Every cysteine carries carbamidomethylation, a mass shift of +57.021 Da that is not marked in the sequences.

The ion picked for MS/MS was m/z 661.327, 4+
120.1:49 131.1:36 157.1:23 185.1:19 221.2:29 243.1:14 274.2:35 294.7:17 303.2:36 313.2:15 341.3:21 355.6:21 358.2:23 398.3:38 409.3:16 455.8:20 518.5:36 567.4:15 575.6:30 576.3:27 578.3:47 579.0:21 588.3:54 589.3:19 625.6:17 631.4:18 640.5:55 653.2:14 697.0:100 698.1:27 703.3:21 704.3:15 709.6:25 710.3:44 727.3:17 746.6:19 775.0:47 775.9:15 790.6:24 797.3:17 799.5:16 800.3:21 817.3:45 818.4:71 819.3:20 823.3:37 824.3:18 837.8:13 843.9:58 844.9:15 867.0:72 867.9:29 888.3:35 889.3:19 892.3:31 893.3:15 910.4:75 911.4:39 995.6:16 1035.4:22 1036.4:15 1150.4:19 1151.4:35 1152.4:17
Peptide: LCLEHGISPSGVLEDFANDGLDRK
Confidence in the match: high, 99%
Alternative assignments: n/a
Modifications: only the fixed ones | Theoretical neutral mass: 2641.2806 Da | Share of listed intensity explained: 65% | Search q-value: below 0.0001 | Precursor neutral mass: 2641.279 Da
Fragment annotation: y2 +RK (303.2); y5 +GLD (588.3); y5 2+ (294.7); y6 +D (703.3); y7 +N (817.3); y7 2+ (409.3); y8 +A (888.3); y9 +F (1035.4); y9 2+ (518.5); y10 +D (1150.4); y11 2+ +E (640.5); y12 2+ +L (697.0); y14 2+ +GV (775.0); y15 2+ +S (818.4); y16 2+ +P (867.0); y16 3+ (578.3); y19 2+ +GIS (995.6); y22 3+ +LEH (790.6); y23 3+ +C (843.9); b2 +LC (274.2); b5 +LEH (653.2); b6 +G (710.3); b6 2+ (355.6); b7 +I (823.3); b8 2+ +S (455.8); b11 +PSG (1151.4); b11 2+ or y10 2+ (576.3); b8 or y17 2+ (910.4); F immonium (120.1); y5 isotope (589.3); b7 isotope (824.3); y8 isotope (889.3); y9 isotope (1036.4); b11 isotope (1152.4)

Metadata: Species listed for the study: Drosophila melanogaster and Homo sapiens. Proteins were proteolysed with trypsin. Spectrometer: Orbitrap Fusion. The fragment scans are low resolution (about ±0.5 m/z).